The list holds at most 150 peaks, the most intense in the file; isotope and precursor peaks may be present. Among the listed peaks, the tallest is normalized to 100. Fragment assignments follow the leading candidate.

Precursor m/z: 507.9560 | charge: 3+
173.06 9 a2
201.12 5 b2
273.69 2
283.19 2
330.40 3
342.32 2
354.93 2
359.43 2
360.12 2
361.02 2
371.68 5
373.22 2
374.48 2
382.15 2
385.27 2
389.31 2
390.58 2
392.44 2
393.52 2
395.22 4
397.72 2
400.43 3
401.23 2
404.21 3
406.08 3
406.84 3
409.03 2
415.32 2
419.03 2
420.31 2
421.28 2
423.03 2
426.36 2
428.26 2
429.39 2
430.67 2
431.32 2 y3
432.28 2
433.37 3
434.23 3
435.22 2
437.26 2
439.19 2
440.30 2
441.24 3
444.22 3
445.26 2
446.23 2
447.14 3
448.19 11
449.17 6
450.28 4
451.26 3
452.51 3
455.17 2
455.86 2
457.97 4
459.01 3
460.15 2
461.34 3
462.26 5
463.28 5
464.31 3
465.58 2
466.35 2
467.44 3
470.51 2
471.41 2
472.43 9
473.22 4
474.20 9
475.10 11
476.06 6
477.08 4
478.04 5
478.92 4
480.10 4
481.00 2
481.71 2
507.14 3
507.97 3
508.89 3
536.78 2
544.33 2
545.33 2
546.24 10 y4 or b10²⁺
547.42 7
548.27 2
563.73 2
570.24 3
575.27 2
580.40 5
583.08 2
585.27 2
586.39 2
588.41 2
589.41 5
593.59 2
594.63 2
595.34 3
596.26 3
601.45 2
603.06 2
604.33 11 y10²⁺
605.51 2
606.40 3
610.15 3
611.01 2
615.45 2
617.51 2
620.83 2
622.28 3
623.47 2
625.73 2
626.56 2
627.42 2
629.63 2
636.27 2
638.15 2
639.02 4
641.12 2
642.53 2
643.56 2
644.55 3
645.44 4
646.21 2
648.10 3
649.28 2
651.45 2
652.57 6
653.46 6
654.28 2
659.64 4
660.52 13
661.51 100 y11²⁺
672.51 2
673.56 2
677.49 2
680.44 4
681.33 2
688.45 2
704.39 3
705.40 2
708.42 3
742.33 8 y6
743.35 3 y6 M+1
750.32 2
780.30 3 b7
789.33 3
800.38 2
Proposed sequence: SLNIK[Label:13C(6)15N(2)]TDPVDIYK[Label:13C(6)15N(2)]
Match probability: 0.99
Formula: C56[13C]12H112N12[15N]4O22 | Mass error: +2.7 ppm | Share of listed intensity explained: 27% | Cleavages seen: 4 of 12 | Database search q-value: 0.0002 | From protein: Ras GTPase-activating-like protein IQGAP1 (IQGAP1, P46940) | Position in protein: 1084-1096 | Species: Homo sapiens | Precursor neutral mass: 1520.846 Da | Order not shown by the fragments: S1-L2, I4-D7, P8-D10, I11-K13

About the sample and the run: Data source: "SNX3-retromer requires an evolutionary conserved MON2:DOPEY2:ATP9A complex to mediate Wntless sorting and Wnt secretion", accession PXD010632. The sample under study is from Homo sapiens. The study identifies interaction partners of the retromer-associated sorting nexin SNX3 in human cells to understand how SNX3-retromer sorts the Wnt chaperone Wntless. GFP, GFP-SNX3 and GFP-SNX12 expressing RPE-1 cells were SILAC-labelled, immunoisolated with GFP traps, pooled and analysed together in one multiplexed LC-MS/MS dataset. Conditions of this sample: strain: RPE-1; material: cell lysate; extract: GFP nanotrap immunoprecipitation; silac channels: GFP (light), GFP-SNX3 (medium), GFP-SNX12 (heavy). The digesting enzyme was trypsin. The spectra come from LTQ Orbitrap Velos, and fragmentation was by CID. MS2 resolution: low (0.5 m/z tolerance).